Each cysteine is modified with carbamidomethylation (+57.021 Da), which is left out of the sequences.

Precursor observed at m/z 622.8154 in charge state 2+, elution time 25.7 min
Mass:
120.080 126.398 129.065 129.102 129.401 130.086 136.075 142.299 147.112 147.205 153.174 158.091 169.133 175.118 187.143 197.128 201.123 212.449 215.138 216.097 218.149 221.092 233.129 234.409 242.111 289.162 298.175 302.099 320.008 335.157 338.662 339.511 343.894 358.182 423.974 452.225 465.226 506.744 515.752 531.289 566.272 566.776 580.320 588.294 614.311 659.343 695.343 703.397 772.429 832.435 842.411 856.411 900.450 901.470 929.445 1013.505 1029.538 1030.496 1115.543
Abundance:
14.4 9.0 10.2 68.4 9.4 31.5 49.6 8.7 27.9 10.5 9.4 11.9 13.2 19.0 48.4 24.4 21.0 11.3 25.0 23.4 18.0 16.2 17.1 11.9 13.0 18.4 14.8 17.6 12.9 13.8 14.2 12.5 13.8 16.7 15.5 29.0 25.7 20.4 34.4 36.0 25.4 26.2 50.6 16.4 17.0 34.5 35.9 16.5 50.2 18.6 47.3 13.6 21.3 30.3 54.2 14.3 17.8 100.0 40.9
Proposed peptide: LTTSFDKYNR - confident
Mods: none
Mass error: -2.8 ppm
Matched intensity: 47%
Organism: Flavobacterium johnsoniae
Order taken from the database: none
Fragment matches: 120.080 immonium F, 136.075 immonium Y, 158.091 y1-NH3, 175.118 y1, 187.143 a2, 197.128 b2-H2O, 215.138 b2, 289.162 y2, 298.175 b3-H2O, 452.225 y3, 465.226 y7^2, 506.744 y8-H2O^2, 515.752 y8^2, 566.272 y9^2, 566.776 y9^2+i, 580.320 y4, 695.343 y5, 842.411 y6, 929.445 y7, 1030.496 y8

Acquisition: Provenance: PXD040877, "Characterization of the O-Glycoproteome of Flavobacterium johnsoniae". Sample from Flavobacterium johnsoniae UW101. Recorded for this sample: strain: UW101; extract: SDS-PAGE gel bands, trypsin digest. The protease used was trypsin. Spectra were acquired on Orbitrap Fusion Lumos.